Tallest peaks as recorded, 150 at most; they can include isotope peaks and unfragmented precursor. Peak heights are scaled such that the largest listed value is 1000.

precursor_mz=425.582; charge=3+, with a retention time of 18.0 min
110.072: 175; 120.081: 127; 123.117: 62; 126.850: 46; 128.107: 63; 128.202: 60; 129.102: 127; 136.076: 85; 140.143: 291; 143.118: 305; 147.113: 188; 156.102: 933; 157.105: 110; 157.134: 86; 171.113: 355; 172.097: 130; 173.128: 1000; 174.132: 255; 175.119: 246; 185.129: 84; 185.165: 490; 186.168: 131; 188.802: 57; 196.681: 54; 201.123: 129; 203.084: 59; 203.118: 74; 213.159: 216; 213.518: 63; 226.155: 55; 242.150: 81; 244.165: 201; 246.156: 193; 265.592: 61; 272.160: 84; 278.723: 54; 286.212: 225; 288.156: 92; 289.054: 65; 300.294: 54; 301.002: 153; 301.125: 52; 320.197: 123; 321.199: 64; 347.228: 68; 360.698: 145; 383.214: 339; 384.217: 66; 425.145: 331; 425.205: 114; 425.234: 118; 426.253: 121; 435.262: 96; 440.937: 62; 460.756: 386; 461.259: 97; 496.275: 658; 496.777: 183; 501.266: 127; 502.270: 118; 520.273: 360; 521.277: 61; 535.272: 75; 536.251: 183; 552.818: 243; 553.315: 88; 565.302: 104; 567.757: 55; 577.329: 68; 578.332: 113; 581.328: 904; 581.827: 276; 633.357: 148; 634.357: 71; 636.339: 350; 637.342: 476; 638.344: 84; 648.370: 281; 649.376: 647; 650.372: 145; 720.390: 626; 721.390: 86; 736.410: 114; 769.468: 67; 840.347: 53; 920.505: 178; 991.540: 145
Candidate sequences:
- LGLAK[+72.0211]SIHHAR | 90%
Chemical formula: C56H95N19O15
Intensity explained: 39%
Backbone bonds with an ion: 10 of 10
Protein: Small ribosomal subunit protein uS4 (LOC113209073, A0A6J1SLM3)
Position in protein: 118-128
Precursor neutral mass: 1273.724 Da
Residues the ladder does not order: none
Fragment ions: 175.119 (y1), 246.156 (y2), 383.214 (y3), 520.273 (y4), 633.357 (y5), 720.390 (y6), 360.698 (y6^2), 920.505 (y7), 460.756 (y7^2), 991.540 (y8), 496.275 (y8^2), 552.818 (y9^2), 581.328 (y10^2), 171.113 (b2), 143.118 (a2), 242.150 (GLA internal), 110.072 (immonium H), 384.217 (y3 13C), 461.259 (y7^2 13C), 496.777 (y8^2 13C), 521.277 (y4 13C), 553.315 (y9^2 13C), 581.827 (y10^2 13C), 634.357 (y5 13C), 721.390 (y6 13C)

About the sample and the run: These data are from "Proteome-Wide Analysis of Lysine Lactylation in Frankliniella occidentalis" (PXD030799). Sample origin: Frankliniella sp. BIOUG14947-G11. Sample conditions: material: whole insect; extract: anti-lactyllysine immunoaffinity enrichment. The enzyme used for digestion was trypsin. The mass spectrometer used was Q Exactive HF, with HCD as the fragmentation method.